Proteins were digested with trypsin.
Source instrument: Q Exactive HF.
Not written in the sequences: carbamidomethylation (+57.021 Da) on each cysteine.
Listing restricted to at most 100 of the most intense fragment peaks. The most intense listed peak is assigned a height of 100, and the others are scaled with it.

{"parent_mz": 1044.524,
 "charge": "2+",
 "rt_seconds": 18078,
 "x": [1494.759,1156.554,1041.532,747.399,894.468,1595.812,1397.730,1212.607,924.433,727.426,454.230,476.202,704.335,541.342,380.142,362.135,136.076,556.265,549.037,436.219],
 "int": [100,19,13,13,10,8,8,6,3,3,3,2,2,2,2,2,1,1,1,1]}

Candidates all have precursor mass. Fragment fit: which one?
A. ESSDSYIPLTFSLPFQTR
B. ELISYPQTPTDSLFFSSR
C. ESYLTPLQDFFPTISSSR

C, which is ESYLTPLQDFFPTISSSR.

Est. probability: 99%
Assignments: {"immonium Y": 136.08, "b3-H2O": 362.14, "b3": 380.14, "y4": 436.22, "int(PLQD)": 454.23, "y7": 747.40, "y8": 894.47, "y9": 1041.53, "y10": 1156.55, "y12": 1397.73, "y13": 1494.76, "y14": 1595.81}